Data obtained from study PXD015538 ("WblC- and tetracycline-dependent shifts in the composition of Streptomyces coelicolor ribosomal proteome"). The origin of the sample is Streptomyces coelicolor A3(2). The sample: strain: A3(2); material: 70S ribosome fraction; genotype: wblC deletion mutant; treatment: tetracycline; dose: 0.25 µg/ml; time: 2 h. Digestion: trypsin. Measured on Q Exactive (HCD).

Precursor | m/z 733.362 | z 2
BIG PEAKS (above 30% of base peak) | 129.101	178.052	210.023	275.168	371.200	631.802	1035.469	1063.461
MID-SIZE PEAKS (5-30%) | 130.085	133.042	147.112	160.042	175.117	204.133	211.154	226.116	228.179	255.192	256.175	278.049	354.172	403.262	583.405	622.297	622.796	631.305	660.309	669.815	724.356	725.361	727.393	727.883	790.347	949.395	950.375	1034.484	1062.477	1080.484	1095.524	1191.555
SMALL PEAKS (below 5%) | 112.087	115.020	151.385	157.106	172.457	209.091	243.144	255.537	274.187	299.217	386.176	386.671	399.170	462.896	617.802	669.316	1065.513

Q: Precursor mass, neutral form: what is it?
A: 1464.709 Da, which is the difference m/z − 1.00728 multiplied by 2.

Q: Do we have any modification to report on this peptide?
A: Yes, it has deamidation on N3, carbamidomethylation on C5 and carbamidomethylation on C8.

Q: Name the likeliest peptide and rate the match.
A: RVN[Deamidated]AC[Carbamidomethyl]TSC[Carbamidomethyl]IKAGK (confidence 99%)

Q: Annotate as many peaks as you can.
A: Imm-R-NH3 = 112.087, y1-H2O = 129.101, y1-NH3 = 130.085, Imm-C(cam) = 133.042, y1 = 147.112, y2 = 204.133, a2 = 228.179, b2 = 256.175, y3 = 275.168, b3-NH3 = 354.172, b3 = 371.200, b7-H2O++ = 386.671, y4 = 403.262, b11-H2O++ = 622.796, b11++ = 631.802, b12++ = 660.309, prec-H2O++ = 724.356, b7 = 790.347, b8 = 950.375, a9 = 1035.469, b9 = 1063.461, y10 = 1095.524, b10 = 1191.555